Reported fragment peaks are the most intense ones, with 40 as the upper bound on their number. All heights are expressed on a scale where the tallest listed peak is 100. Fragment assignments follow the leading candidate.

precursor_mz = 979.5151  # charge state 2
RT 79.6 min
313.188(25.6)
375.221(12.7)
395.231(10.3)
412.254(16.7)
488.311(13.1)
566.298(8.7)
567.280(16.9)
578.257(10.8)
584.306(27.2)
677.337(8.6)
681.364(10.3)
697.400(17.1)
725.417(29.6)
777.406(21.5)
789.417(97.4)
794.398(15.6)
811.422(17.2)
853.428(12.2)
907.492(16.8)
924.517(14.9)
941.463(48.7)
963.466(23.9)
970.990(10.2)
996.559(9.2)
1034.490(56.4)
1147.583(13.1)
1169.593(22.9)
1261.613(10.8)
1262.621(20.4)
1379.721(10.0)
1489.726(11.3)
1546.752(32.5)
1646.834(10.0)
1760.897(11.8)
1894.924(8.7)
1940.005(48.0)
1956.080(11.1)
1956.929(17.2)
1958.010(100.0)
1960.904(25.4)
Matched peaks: 375.221 y3 +DLK, 488.311 y4 +L, 789.417 y7 +PGM[+15.9949], 963.466 y8 +C[+71.0371], 1034.490 y9 +A, 1147.583 y10 +I, 1261.613 y11 +N, 1489.726 y13 +DI, 1546.752 y14 +G, 313.188 b3 +QAI, 412.254 b4 +V, 584.306 b6 +GD, 697.400 b7 +I, 811.422 b8 +N, 924.517 b9 +I, 1169.593 b11 +AC[+71.0371], 725.417 y7-CH4SO, 395.231 b4-NH3, 566.298 b6-H2O, 567.280 b6-NH3, 794.398 b8-NH3, 907.492 b9-NH3, 970.990 parent-NH3++, 1958.010 parent
Ranked matches:
- QAIVGDINIAC[+71.0371]PGM[+15.9949]LDLK: 98%
PTMs: propionamide on C11 and oxidation on M14; Calculated monoisotopic mass: 1957.0013 Da; Error: +7.3 ppm; Intensity explained: 69%; Bonds covered: 11 of 17; Source protein: Acyl-CoA-binding domain-containing protein 7 (ACBD7, Q8N6N7); Neutral mass: 1957.016 Da; Order not shown by the fragments: Q1-I3, P12-M14, D16-K18

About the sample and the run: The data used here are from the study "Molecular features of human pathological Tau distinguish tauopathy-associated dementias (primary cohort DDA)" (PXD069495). The analysed material came from Homo sapiens. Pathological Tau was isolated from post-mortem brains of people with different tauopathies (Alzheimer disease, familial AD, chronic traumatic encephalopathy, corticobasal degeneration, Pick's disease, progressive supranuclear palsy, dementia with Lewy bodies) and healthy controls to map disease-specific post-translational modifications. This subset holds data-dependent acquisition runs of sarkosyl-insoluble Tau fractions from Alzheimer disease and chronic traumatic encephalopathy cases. Experimental condition: material: cerebral cortex; clinical group: chronic traumatic encephalopathy; extract: sarkosyl-insoluble fraction. Digestion: trypsin. The mass spectrometer used for acquisition was timsTOF Pro.